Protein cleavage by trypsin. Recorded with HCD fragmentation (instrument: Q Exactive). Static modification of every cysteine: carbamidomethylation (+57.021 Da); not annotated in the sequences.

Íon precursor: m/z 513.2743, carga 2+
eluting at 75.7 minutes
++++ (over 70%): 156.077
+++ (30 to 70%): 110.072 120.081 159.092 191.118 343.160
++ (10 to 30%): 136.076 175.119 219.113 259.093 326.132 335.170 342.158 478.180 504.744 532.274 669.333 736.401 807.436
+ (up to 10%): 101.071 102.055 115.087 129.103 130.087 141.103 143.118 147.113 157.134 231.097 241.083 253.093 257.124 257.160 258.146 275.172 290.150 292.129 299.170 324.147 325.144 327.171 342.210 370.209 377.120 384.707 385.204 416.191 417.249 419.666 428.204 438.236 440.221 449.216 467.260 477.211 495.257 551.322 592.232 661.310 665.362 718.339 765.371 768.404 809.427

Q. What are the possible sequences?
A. AFAANLYQK
Probability: 99%
Other candidates: n/a

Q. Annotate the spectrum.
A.
| m/z | ion |
|---|---|
| 147.113 | y1+ |
| 275.172 | y2+ |
| 438.236 | y3+ |
| 551.322 | y4+ |
| 665.362 | y5+ |
| 736.401 | y6+ |
| 807.436 | y7+ |
| 219.113 | b2+ |
| 290.150 | b3+ |
| 129.103 | y1-H2O+ |
| 130.087 | y1-NH3+ |
| 257.160 | y2-H2O+ |
| 258.146 | y2-NH3+ |
| 191.118 | a2+ |
| 257.124 | int. AAN |
| 299.170 | int. ANL |
| 370.209 | int. AANL |
| 101.071 | immonium Q |
| 120.081 | immonium F |
| 136.076 | immonium Y |

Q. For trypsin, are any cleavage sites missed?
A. None present.

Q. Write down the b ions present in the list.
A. b2 and b3.